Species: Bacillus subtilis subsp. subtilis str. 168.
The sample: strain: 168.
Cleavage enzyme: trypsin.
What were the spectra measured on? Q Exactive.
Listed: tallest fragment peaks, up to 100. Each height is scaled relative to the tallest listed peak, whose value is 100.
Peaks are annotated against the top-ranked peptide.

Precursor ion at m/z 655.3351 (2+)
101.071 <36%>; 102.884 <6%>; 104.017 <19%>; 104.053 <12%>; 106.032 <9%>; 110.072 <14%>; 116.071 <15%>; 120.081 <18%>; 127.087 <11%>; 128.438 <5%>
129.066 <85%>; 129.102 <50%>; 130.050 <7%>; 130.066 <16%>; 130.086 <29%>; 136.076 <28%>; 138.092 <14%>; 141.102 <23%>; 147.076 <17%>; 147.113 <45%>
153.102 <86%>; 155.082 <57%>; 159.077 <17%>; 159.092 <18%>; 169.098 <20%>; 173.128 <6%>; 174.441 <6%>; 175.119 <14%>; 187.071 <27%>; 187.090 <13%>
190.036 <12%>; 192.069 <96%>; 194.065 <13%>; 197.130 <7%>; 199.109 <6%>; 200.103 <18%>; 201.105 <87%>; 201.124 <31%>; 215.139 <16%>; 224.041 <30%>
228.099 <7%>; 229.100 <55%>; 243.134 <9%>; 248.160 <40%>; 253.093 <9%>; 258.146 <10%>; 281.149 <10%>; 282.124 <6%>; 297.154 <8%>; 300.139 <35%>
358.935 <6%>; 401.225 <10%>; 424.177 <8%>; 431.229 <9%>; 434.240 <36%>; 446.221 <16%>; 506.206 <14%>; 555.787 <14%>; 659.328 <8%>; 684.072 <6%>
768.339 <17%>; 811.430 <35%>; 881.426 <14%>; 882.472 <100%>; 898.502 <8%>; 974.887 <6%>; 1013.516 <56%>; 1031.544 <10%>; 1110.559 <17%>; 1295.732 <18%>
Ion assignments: 147.113: y1; 248.160: y2; 434.240: y3; 811.430: y6; 882.472: y7; 1013.516: y8; 1110.559: y9; 555.787: y9++; 129.066: b2; 200.103: b3; 297.154: b4; 129.102: y1-H2O; 130.086: y1-NH3; 101.071: a2; 300.139: APM internal; 104.053: imm. M; 136.076: imm. Y; 159.092: imm. W
Peptide matches:
1. GAAPMAYTLWTK | 99%
Formula: C61H92N14O16S; Calculated monoisotopic mass: 1308.6536 Da; Precursor mass error: +1.5 ppm; Matched intensity: 40%; Source protein: Transketolase (tkt, P45694); Species: Bacillus subtilis; Specificity: one end was not made by the enzyme